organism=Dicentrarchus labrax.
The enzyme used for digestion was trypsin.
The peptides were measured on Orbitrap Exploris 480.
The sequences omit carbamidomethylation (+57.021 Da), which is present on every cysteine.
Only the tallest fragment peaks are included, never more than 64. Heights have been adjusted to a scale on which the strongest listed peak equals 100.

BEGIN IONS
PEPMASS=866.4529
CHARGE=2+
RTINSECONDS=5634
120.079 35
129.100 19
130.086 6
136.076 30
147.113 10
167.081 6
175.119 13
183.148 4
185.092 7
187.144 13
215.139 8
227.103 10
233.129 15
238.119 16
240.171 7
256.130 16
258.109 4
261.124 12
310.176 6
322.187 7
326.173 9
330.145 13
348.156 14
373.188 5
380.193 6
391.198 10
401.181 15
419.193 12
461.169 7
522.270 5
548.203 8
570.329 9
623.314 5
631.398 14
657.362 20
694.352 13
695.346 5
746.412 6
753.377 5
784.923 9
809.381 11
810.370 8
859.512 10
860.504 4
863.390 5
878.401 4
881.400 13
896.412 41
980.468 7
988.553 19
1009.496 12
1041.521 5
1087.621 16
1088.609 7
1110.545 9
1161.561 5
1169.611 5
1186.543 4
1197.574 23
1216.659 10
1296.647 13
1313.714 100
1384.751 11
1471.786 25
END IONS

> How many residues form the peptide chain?
15 residues.

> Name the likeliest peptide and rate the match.
YPSAPEVELDMLVIR, probability 0.99

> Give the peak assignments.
{"175.119": "y1", "631.398": "y5", "859.512": "y7", "988.553": "y8", "1087.621": "y9", "1216.659": "y10", "1313.714": "y11", "657.362": "y11++", "1384.751": "y12", "1471.786": "y13", "784.923": "y14++", "261.124": "b2", "348.156": "b3", "419.193": "b4", "330.145": "b3-H2O", "401.181": "b4-H2O", "233.129": "a2", "391.198": "a4", "167.081": "int. PS-H2O", "185.092": "int. PS", "227.103": "int. PE", "238.119": "int. PSA-H2O", "256.130": "int. PSA", "326.173": "int. PEV", "136.076": "Imm-Y"}
Likely also present: TLQGAVSPM[+15.9949]TDSVVSTISDATAEFR [z=3] - b2 215.139, y2 322.187, y4 522.270, b6 570.329, y5 623.314, y6 694.352, y7 809.381, y8 896.412, y9 1009.496, y10 1110.545, y11 1197.574, y12 1296.647